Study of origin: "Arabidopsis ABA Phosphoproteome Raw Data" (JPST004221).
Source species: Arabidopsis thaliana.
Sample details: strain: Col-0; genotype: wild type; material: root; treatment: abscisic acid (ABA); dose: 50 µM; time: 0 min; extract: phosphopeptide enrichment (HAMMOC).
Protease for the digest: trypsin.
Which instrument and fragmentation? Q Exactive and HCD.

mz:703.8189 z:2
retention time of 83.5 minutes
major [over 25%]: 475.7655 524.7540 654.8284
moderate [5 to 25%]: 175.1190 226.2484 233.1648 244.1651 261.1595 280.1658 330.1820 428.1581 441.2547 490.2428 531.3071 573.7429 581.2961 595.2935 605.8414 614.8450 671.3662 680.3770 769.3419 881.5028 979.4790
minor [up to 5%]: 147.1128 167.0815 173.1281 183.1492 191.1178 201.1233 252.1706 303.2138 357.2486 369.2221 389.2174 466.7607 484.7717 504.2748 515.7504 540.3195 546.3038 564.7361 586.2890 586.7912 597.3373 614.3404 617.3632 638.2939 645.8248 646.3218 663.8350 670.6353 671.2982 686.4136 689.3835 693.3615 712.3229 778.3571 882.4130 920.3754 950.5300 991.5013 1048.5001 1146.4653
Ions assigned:
m/z 175.1190: y1
m/z 303.2138: y2
m/z 531.3071: y4
m/z 712.3229: y5
m/z 769.3419: y6
m/z 979.4790: y8
m/z 490.2428: y8²⁺
m/z 573.7429: y9²⁺
m/z 261.1595: b2
m/z 428.1581: b3
m/z 638.2939: b5
m/z 614.3404: y5-H3PO4
m/z 671.3662: y6-H3PO4
m/z 881.5028: y8-H3PO4
m/z 441.2547: y8-H3PO4²⁺
m/z 1048.5001: y9-H3PO4
m/z 524.7540: y9-H3PO4²⁺
m/z 564.7361: y9-H2O²⁺
m/z 581.2961: y10-H3PO4²⁺
m/z 330.1820: b3-H3PO4
m/z 540.3195: b5-H3PO4
m/z 597.3373: b6-H3PO4
m/z 778.3571: b7-H3PO4
m/z 233.1648: a2
m/z 654.8284: precursor-H3PO4²⁺
Putative peptide: FLS(+79.97)PIGT(+79.97)PMKR
Match confidence: 0.99
Mods: phosphorylation on S3 and phosphorylation on T7
Monoisotopic mass: 1405.6230 Da
Backbone bonds with an ion: 7 of 10
Neutral mass: 1405.623 Da
Residues whose order the peaks leave open: F1-L2, P4-I5, P8-M9